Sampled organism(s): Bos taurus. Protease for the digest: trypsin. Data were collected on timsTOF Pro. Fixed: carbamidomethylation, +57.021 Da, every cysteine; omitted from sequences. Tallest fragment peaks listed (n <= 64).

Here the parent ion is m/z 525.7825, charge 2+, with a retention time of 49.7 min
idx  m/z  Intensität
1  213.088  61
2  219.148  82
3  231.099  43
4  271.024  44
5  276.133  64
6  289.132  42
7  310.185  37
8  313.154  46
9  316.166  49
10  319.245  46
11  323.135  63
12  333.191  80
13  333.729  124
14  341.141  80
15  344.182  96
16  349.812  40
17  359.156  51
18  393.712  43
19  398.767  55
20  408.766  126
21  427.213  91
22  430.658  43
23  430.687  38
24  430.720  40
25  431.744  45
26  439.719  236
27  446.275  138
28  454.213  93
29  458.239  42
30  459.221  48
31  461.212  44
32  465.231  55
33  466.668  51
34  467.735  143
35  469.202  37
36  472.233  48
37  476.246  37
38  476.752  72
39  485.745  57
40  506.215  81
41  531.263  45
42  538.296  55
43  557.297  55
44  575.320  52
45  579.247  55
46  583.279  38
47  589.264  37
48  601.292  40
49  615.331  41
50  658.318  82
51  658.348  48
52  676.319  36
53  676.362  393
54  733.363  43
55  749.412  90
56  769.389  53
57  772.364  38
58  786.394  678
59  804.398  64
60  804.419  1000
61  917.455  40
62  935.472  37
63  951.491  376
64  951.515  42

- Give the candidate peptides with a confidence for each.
  VFQTEIWK - 0.99

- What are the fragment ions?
  219.148 a2+ | 276.133 int(FQ) | 316.166 y2-NH3+ | 333.191 y2+ | 344.182 int(TEI) | 359.156 int(QTE) | 393.712 y6-H2O++ | 446.275 y3+ | 458.239 b4-H2O+ | 459.221 b4-NH3+ | 467.735 y7-NH3++ | 476.246 b4+ | 575.320 y4+ | 658.348 y5-H2O+ | 676.362 y5+ | 804.419 y6+ | 951.491 y7+

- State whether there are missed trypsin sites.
  Count: 0.